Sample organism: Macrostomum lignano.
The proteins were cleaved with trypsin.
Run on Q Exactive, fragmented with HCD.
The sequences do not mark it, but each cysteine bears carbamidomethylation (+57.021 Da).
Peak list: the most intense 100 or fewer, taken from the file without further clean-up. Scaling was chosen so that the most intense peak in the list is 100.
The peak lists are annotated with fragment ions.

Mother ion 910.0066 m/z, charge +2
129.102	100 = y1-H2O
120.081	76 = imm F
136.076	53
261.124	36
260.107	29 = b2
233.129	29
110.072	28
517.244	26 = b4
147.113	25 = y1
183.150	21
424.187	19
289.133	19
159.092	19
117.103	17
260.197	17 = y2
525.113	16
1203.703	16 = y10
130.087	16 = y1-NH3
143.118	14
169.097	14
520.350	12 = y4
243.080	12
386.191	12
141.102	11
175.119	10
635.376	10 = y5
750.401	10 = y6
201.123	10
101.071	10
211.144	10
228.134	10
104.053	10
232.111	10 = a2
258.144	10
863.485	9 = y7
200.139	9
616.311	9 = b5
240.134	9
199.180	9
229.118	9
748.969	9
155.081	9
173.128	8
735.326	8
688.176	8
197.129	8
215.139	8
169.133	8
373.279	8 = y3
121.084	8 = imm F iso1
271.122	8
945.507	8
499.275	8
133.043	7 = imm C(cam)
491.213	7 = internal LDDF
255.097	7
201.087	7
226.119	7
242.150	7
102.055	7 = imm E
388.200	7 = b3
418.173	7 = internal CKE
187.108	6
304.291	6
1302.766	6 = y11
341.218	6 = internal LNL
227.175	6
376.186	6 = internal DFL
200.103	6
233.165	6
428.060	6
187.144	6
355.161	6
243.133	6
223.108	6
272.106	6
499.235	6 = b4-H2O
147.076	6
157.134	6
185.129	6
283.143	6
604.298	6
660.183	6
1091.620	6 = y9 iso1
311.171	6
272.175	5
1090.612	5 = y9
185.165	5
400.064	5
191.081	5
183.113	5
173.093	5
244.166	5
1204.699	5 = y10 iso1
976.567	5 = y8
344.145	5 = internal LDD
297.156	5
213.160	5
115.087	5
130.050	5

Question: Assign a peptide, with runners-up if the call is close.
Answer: VCKEVLNLLDDFLIK (confidence 99%)